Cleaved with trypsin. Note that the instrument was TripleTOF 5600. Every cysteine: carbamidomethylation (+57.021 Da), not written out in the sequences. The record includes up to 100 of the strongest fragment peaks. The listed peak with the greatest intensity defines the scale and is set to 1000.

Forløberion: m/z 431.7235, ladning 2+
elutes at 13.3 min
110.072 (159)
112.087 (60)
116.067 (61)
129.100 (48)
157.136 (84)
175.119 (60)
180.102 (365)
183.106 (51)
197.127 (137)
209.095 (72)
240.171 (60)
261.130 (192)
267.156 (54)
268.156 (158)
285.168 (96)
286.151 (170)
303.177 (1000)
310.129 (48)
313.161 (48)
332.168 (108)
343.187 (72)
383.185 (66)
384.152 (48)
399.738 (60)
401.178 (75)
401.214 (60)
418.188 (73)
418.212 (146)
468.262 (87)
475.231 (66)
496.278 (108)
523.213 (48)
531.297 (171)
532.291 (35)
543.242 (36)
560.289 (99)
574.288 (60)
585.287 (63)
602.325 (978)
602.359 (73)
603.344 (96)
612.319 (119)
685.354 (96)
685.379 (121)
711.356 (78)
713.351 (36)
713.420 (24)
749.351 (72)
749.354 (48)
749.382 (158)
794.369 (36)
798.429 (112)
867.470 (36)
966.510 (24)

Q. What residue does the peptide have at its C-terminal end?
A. Arginine, written R.

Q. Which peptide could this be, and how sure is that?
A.
1) LM(+15.99)ALDQR (0.90)

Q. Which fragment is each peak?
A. y1 (175.119), y2 (303.177), y3 (418.212), y4 (531.297), y5 (602.325), y6 (749.354), b2 (261.130), b3 (332.168), b5 (560.289), y2-18 (285.168), y2-17 (286.151), y3-17 (401.178), b5-64 (496.278), imm(R-17) (112.087)

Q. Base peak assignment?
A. The peak at m/z 303.177 is assigned to y2, which represents the last 2 residues (QR), charge 1+.

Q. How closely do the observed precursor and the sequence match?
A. The deviation from the calculated m/z of 431.7262 is -6.2 ppm.

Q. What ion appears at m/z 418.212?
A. m/z 418.212 represents y3, namely the last 3 residues (DQR), charge 1+.

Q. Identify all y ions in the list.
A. y1, y2, y3, y4, y5 and y6.